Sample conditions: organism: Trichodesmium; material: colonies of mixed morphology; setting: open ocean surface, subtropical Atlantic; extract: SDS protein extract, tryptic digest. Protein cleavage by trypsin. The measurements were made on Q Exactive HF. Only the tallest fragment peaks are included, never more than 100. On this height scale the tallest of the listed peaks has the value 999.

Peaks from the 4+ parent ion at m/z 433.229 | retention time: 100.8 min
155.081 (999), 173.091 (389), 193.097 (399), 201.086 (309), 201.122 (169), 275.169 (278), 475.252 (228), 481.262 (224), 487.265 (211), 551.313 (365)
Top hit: EAAEDIKKQLEEAGAK (high)
Mods: none
Molecular formula: C73H124N20O28
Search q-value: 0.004
Measured neutral mass: 1728.887 Da
Order not fixed by the main ion series: E1-A2, A3-I6, K8-E11, E12-A13, G14-K16
Identified fragments:
y3	275.17
y5	475.25
y9^2	487.27
y10^2	551.31
b2	201.09
y2-NH3	201.12
a2	173.09